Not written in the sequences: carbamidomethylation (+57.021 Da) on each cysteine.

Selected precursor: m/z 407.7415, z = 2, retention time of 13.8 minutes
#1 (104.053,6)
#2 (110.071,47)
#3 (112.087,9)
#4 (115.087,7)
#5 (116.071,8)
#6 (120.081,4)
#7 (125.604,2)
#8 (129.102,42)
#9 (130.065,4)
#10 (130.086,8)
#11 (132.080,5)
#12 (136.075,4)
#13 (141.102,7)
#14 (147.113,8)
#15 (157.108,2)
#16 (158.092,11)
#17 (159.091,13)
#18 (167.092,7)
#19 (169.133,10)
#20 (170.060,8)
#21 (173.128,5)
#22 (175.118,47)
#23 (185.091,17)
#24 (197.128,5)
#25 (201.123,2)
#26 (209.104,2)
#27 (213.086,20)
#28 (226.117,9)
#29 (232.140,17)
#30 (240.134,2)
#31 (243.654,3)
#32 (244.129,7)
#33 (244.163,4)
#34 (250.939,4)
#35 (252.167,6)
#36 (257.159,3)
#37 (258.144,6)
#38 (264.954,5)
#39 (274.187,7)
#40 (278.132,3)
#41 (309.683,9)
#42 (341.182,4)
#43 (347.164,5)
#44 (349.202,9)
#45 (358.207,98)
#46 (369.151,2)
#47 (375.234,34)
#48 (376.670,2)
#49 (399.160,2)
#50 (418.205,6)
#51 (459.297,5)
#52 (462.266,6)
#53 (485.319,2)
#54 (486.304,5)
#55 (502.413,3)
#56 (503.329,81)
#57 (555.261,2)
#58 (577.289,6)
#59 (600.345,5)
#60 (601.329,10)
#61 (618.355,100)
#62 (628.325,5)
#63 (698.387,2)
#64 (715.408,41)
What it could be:
1) VPDKTVR, 0.99
Molecular formula: C35H63N11O11 | Calculated mass: 813.4709 Da | Precursor mass error: -2.9 ppm | Matched intensity: 67% | Cleavages seen: 6 of 6 | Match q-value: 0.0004 | Protein match: Serotransferrin (TF, P02787) | Peptide ends: one end was not made by the enzyme | Residues whose order the peaks leave open: none
Ions assigned:
#1 (104.053,6) ?
#2 (110.071,47) ?
#3 (112.087,9) R-NH3 immonium
#4 (115.087,7) ?
#5 (116.071,8) ?
#6 (120.081,4) ?
#7 (125.604,2) ?
#8 (129.102,42) ?
#9 (130.065,4) ?
#10 (130.086,8) ?
#11 (132.080,5) ?
#12 (136.075,4) ?
#13 (141.102,7) ?
#14 (147.113,8) ?
#15 (157.108,2) y1-H2O
#16 (158.092,11) y1-NH3
#17 (159.091,13) ?
#18 (167.092,7) ?
#19 (169.133,10) a2
#20 (170.060,8) ?
#21 (173.128,5) int. TV-CO
#22 (175.118,47) y1
#23 (185.091,17) int. PD-CO
#24 (197.128,5) b2
#25 (201.123,2) int. TV
#26 (209.104,2) ?
#27 (213.086,20) int. PD
#28 (226.117,9) ?
#29 (232.140,17) ?
#30 (240.134,2) ?
#31 (243.654,3) y4-NH3^2
#32 (244.129,7) int. DK
#33 (244.163,4) ?
#34 (250.939,4) ?
#35 (252.167,6) y4^2
#36 (257.159,3) y2-NH3
#37 (258.144,6) ?
#38 (264.954,5) ?
#39 (274.187,7) y2
#40 (278.132,3) ?
#41 (309.683,9) y5^2
#42 (341.182,4) int. PDK
#43 (347.164,5) ?
#44 (349.202,9) y6-H2O^2
#45 (358.207,98) y6^2
#46 (369.151,2) ?
#47 (375.234,34) y3
#48 (376.670,2) ?
#49 (399.160,2) ?
#50 (418.205,6) ?
#51 (459.297,5) ?
#52 (462.266,6) ?
#53 (485.319,2) y4-H2O
#54 (486.304,5) y4-NH3
#55 (502.413,3) ?
#56 (503.329,81) y4
#57 (555.261,2) ?
#58 (577.289,6) ?
#59 (600.345,5) y5-H2O
#60 (601.329,10) y5-NH3
#61 (618.355,100) y5
#62 (628.325,5) ?
#63 (698.387,2) y6-NH3
#64 (715.408,41) y6

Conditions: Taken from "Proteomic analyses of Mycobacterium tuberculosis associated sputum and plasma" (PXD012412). The study covers Mycobacterium tuberculosis and Homo sapiens. Digestion: trypsin. Setup: Q Exactive, HCD.